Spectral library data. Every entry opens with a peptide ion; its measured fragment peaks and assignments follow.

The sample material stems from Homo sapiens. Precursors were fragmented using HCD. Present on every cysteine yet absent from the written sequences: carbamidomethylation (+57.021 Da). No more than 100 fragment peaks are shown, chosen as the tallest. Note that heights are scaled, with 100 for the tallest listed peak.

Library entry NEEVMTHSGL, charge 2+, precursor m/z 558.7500
1. 110.072 / 15 "H immonium"
2. 115.086 / 2
3. 120.080 / 4
4. 129.102 / 9
5. 130.086 / 3
6. 130.144 / 2
7. 132.102 / 5 "y1"
8. 136.076 / 4
9. 138.066 / 3
10. 138.768 / 2
11. 147.112 / 2
12. 157.060 / 3
13. 164.967 / 3
14. 171.076 / 5
15. 175.030 / 4
16. 175.118 / 3
17. 181.060 / 7
18. 185.055 / 8
19. 186.086 / 3
20. 199.071 / 25
21. 201.123 / 5
22. 216.098 / 79 "a2"
23. 225.098 / 4 "internal-HS"
24. 226.082 / 53 "b2-H2O"
25. 227.066 / 18 "b2-NH3"
26. 229.116 / 4
27. 239.113 / 17 "internal-TH"
28. 241.081 / 5 "internal-EE-H2O"
29. 244.092 / 100 "b2"
30. 245.076 / 4
31. 259.090 / 5 "internal-EE"
32. 260.198 / 11
33. 271.175 / 6
34. 276.154 / 7 "y3"
35. 278.360 / 4
36. 299.170 / 24
37. 314.099 / 6
38. 339.083 / 5
39. 355.124 / 4 "b3-H2O"
40. 356.108 / 16 "b3-NH3"
41. 368.146 / 4
42. 370.152 / 15 "internal-MTH"
43. 372.692 / 4 "y7²⁺"
44. 373.136 / 75 "b3"
45. 373.280 / 4
46. 395.199 / 8 "y4-H2O"
47. 405.201 / 4
48. 412.257 / 8
49. 413.213 / 59 "y4"
50. 423.218 / 4
51. 457.189 / 7 "internal-MTHS"
52. 464.955 / 17
53. 472.201 / 6 "b4"
54. 496.252 / 7 "y5-H2O"
55. 498.221 / 4
56. 506.724 / 15
57. 514.264 / 55 "y5"
58. 541.336 / 7
59. 541.725 / 7
60. 550.243 / 5 "precursor-NH3²⁺"
61. 556.251 / 7
62. 580.254 / 9
63. 598.266 / 8
64. 627.289 / 22 "y6-H2O"
65. 645.300 / 84 "y6"
66. 667.286 / 6
67. 685.298 / 18
68. 726.348 / 15 "y7-H2O"
69. 744.370 / 85 "y7"
70. 855.397 / 37 "y8-H2O"
71. 873.416 / 94 "y8"
72. 1002.456 / 7 "y9"
73. 1012.439 / 29
Confidence in the match: firm, 99%